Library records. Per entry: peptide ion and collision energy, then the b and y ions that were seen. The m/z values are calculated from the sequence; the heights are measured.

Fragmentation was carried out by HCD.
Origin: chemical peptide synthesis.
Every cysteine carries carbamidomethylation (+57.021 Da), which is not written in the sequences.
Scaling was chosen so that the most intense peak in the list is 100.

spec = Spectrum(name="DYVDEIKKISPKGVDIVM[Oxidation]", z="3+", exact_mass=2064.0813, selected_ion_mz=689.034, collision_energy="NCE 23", mz_values=np.array([166.053, 265.122, 279.098, 596.316, 844.469, 894.003, 900.991, 950.525]), intensity_values=np.array([71, 15, 3, 6, 12, 6, 32, 100]), assignment=["y1", "y2", "b2", "b10²⁺", "y15²⁺", "y16²⁺", "b16²⁺", "b17²⁺"])

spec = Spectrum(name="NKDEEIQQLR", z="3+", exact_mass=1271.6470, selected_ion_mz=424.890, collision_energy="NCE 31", mz_values=np.array([175.119, 243.145, 288.203, 358.172, 416.262, 487.215, 544.320, 616.257, 657.404, 729.341]), intensity_values=np.array([100, 11, 72, 9, 70, 15, 98, 53, 9, 9]), assignment=["y1", "b2", "y2", "b3", "y3", "b4", "y4", "b5", "y5", "b6"])

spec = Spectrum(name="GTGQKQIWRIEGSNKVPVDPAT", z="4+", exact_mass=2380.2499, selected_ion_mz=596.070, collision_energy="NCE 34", mz_values=np.array([120.066, 159.076, 191.103, 216.098, 288.155, 344.156, 403.182, 452.246, 472.251, 481.256, 528.291, 556.962, 561.969, 584.833, 594.656, 594.992, 599.304, 600.310, 627.343, 649.354, 660.366, 677.865, 698.708, 713.394, 721.381, 731.059, 754.738, 775.417, 778.402, 834.939, 842.450, 891.984, 1084.563, 1297.701]), intensity_values=np.array([100, 16, 9, 2, 16, 9, 2, 8, 4, 5, 8, 2, 2, 5, 5, 31, 4, 13, 18, 12, 12, 9, 44, 9, 15, 3, 4, 2, 31, 5, 46, 38, 5, 3]), assignment=["y1", "b2", "y2", "b3", "y3", "b4", "y4", "b12³⁺", "b5", "b13³⁺", "b9²⁺", "y15³⁺", "b15³⁺", "b10²⁺", "y16³⁺", "b16³⁺", "y6", "b6", "b17³⁺", "b11²⁺", "b18³⁺", "b12²⁺", "b19³⁺", "b7", "b13²⁺", "b20³⁺", "b21³⁺", "y21³⁺", "b14²⁺", "y15²⁺", "b15²⁺", "b16²⁺", "y11", "b11"])

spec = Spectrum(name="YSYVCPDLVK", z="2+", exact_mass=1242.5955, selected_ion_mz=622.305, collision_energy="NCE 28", mz_values=np.array([147.113, 246.181, 251.103, 359.265, 366.191, 414.166, 415.726, 474.292, 497.257, 513.234, 540.773, 571.345, 673.265, 731.376, 830.444, 993.507, 1080.539]), intensity_values=np.array([7, 4, 37, 6, 5, 19, 6, 3, 25, 6, 2, 45, 2, 100, 64, 58, 38]), assignment=["y1", "y2", "b2", "y3", "y6²⁺", "b3", "y7²⁺", "y4", "y8²⁺", "b4", "y9²⁺", "y5", "b5", "y6", "y7", "y8", "y9"])

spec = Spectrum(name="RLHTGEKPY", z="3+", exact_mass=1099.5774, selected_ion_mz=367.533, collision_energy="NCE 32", mz_values=np.array([182.081, 204.129, 254.653, 270.192, 279.134, 283.164, 297.150, 347.685, 407.251, 411.733, 416.203, 460.259, 508.299, 536.271, 565.320, 593.293, 694.363, 822.458]), intensity_values=np.array([6, 37, 9, 74, 100, 9, 10, 17, 56, 8, 4, 3, 3, 4, 11, 14, 38, 5]), assignment=["y1", "b3²⁺", "b4²⁺", "b2", "y2", "b5²⁺", "y5²⁺", "b6²⁺", "b3", "b7²⁺", "y7²⁺", "b8²⁺", "b4", "y4", "b5", "y5", "b6", "b7"])

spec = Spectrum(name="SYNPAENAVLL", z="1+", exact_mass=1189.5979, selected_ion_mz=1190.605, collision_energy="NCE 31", mz_values=np.array([245.186, 251.103, 365.146, 462.198, 533.235, 662.278, 776.321, 826.467, 847.358, 946.427, 1059.510]), intensity_values=np.array([4, 23, 45, 20, 21, 39, 18, 16, 100, 28, 5]), assignment=["y2", "b2", "b3", "b4", "b5", "b6", "b7", "y8", "b8", "b9", "b10"])

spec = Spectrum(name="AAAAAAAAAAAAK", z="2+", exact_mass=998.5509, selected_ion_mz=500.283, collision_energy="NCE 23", mz_values=np.array([143.081, 147.113, 214.119, 218.150, 285.156, 289.187, 356.193, 358.208, 360.224, 393.727, 427.230, 429.246, 431.261, 464.764, 498.267, 502.298, 569.304, 573.336, 640.341, 644.373, 711.378, 715.410, 782.416, 786.447, 853.453, 857.484]), intensity_values=np.array([36, 4, 59, 6, 72, 7, 69, 6, 10, 5, 44, 34, 18, 5, 22, 39, 12, 69, 8, 100, 6, 92, 3, 41, 2, 30]), assignment=["b2", "y1", "b3", "y2", "b4", "y3", "b5", "y9²⁺", "y4", "y10²⁺", "b6", "y11²⁺", "y5", "y12²⁺", "b7", "y6", "b8", "y7", "b9", "y8", "b10", "y9", "b11", "y10", "b12", "y11"])